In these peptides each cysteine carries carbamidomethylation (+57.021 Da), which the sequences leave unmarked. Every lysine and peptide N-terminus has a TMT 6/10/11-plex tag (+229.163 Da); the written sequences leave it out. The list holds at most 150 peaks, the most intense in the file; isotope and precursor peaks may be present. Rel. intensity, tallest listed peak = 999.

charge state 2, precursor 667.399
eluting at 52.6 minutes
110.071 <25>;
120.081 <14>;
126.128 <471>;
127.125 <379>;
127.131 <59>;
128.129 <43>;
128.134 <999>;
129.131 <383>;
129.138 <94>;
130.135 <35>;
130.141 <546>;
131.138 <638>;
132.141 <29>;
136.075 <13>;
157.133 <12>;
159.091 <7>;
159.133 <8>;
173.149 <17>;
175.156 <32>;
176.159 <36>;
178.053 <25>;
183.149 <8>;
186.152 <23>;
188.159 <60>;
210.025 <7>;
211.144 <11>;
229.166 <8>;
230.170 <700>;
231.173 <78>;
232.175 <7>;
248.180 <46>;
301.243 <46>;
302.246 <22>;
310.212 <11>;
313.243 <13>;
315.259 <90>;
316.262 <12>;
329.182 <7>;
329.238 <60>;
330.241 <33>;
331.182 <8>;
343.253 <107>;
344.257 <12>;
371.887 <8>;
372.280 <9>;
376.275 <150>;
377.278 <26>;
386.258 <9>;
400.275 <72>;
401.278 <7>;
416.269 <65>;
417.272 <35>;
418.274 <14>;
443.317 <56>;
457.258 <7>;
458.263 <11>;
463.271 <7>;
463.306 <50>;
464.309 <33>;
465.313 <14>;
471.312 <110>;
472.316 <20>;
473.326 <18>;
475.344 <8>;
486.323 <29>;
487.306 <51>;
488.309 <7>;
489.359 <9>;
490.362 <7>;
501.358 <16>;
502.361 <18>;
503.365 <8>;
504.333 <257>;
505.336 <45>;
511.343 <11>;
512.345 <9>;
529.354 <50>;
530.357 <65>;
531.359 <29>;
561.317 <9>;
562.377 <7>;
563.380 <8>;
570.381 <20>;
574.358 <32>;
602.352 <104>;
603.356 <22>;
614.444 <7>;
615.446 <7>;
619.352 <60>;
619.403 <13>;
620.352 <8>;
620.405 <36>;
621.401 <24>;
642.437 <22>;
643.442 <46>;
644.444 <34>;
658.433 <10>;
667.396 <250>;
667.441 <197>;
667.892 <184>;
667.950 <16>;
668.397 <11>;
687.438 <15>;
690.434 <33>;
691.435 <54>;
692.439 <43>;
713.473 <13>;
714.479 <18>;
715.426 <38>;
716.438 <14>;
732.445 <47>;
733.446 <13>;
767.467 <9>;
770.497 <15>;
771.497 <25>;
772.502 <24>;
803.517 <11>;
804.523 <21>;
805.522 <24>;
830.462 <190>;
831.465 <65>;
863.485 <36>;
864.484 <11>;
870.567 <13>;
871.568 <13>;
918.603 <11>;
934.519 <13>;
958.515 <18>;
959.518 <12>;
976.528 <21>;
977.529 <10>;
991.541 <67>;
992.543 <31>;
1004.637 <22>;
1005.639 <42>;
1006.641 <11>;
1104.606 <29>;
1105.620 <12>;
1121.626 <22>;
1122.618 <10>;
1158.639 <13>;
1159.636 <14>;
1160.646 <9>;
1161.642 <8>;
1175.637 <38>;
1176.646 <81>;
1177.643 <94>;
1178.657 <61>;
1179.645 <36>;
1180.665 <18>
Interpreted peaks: 376.275 -> y1 +K, 504.333 -> y2 +Q, 732.445 -> y4 +LD, 863.485 -> y5 +M, 934.519 -> y6 +A, 991.541 -> y7 +G, 343.253 -> b1 +L, 400.275 -> b2 +G, 471.312 -> b3 +A, 602.352 -> b4 +M, 830.462 -> b6 +LD, 958.515 -> b7 +Q, 486.323 -> y2-18, 487.306 -> y2-17, 315.259 -> a1, 372.280 -> a2, 443.317 -> a3, 574.358 -> a4, 667.396 -> precursor^2, 230.170 -> whole tag, 126.128 -> tag reporter, 127.125 -> tag reporter, 127.131 -> tag reporter, 128.129 -> tag reporter, 128.134 -> tag reporter, 129.131 -> tag reporter, 129.138 -> tag reporter, 130.135 -> tag reporter, 130.141 -> tag reporter, 131.138 -> tag reporter, 132.141 -> tag reporter+i, 231.173 -> whole tag+i, 232.175 -> whole tag+2i, 316.262 -> a1+i, 344.257 -> b1+i, 377.278 -> y1+i, 401.278 -> b2+i, 472.316 -> b3+i, 488.309 -> y2-17+i, 505.336 -> y2+i, 603.356 -> b4+i, 667.892 -> precursor^2+i, 668.397 -> precursor^2+2i, 733.446 -> y4+i, 831.465 -> b6+i, 864.484 -> y5+i, 959.518 -> b7+i, 992.543 -> y7+i
Proposed peptide: LGAMLDQK
Match probability: 99%
Next best: none
Mods: only the fixed ones; Calculated mass: 1332.7841 Da; Intensity explained: 72%; Bond coverage: 6 of 7; Residues whose order the peaks leave open: L5-D6
Probable second peptide in the scan: VSLIAGVSK (2+), giving 416.269 -> b2, 463.306 -> y2, 529.354 -> b3, 562.377 -> y3, 642.437 -> b4, 690.434 -> y5, 713.473 -> b5, 770.497 -> b6, 803.517 -> y6

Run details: Proteolysis: trypsin.